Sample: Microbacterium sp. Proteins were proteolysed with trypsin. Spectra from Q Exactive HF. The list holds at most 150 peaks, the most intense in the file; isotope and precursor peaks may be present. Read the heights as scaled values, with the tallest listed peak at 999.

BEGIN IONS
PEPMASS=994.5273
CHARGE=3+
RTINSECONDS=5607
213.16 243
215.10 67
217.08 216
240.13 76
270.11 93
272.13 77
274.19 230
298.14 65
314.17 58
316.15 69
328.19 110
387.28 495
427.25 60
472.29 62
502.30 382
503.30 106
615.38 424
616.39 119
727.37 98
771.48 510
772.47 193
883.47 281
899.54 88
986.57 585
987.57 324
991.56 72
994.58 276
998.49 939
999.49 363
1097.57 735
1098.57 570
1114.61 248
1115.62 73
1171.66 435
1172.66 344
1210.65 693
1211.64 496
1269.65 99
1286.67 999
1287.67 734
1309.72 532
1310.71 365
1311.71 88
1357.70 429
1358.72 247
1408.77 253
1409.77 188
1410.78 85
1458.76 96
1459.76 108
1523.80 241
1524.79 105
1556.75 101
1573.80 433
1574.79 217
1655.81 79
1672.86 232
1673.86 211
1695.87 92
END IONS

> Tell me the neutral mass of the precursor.
2980.560 Da, from (m/z − 1.00728) × 3.

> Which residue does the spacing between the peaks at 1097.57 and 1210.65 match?
It works out to 113.08, which fits leucine or isoleucine (L/I) (residue mass 113.08).

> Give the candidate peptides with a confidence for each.
- AEALRDAGVDVLVVDTAN(+0.98)GQSQGVIDLVR - 99%

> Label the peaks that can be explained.
213.16: internal VL
215.10: internal VD
217.08: internal DT
272.13: b(3)
274.19: y(2)
298.14: internal VDT-H2O
314.17: internal EAL
316.15: internal VDT
328.19: internal DVL
387.28: y(3)
427.25: internal VDVL
502.30: y(4)
503.30: y(4) M+1
615.38: y(5)
616.39: y(5) M+1
727.37: b(7)
771.48: y(7)
772.47: y(7) M+1
883.47: b(9)
899.54: y(8)
986.57: y(9)
987.57: y(9) M+1
998.49: b(10)
999.49: b(10) M+1
1097.57: b(11)
1114.61: y(10)
1115.62: y(10) M+1
1171.66: y(11)
1172.66: y(11) M+1
1210.65: b(12)
1269.65: y(12)-NH3
1286.67: y(12)
1287.67: y(12) M+1
1309.72: b(13)
1357.70: y(13)
1408.77: b(14)
1409.77: b(14) M+1
1410.78: b(14) M+2
1458.76: y(14)
1459.76: y(14) M+1
1523.80: b(15)
1524.79: b(15) M+1
1556.75: y(15)-NH3
1573.80: y(15)
1655.81: y(16)-NH3
1672.86: y(16)
1673.86: y(16) M+1
1695.87: b(17)

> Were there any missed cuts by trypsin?
The chain stayed uncut after R5, which makes 1.